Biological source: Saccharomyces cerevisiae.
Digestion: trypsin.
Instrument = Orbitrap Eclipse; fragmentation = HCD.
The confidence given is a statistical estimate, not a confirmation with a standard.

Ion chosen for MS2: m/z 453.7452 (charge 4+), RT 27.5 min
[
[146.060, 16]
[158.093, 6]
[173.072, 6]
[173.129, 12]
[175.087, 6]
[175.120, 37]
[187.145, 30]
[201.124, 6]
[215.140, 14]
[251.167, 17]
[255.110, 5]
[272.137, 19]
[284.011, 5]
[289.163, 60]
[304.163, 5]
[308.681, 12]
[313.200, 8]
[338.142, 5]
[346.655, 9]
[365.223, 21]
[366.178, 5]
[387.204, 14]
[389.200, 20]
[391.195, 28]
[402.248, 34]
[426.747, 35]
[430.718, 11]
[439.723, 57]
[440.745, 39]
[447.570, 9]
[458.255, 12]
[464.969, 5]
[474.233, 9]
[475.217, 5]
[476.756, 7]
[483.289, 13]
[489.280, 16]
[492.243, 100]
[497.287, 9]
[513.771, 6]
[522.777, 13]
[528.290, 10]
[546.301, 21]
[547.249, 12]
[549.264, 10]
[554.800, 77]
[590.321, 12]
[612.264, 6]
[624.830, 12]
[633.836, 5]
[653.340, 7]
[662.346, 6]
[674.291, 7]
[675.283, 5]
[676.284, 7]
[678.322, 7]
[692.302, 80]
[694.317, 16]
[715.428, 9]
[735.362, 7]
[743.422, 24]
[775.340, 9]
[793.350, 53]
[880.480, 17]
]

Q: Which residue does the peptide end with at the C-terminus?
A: Residue: arginine (R).

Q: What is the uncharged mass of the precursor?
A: 1810.952 Da, from (m/z − 1.00728) × 4.

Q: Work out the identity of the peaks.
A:
554.800 b9++
289.163 y2+
440.745 b7++
175.120 y1+
402.248 y3+
743.422 b6+
546.301 y5+
272.137 y2-NH3+
880.480 b7+
489.280 y4+
624.830 b11-H2O++
590.321 b10++
528.290 y5-H2O+
497.287 b8++
715.428 a6+
313.200 b3+
653.340 b12-H2O++
158.093 y1-NH3+
662.346 b12++
633.836 b11++
366.178 int HID

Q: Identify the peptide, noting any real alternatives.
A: GVRPYK(ac)HIDASGSINR (prob. 95%)

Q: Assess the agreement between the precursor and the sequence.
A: Calculated m/z: 453.7432; error: +4.3 ppm.

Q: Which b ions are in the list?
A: b3, b6, b7, b8, b9, b10, b11 and b12.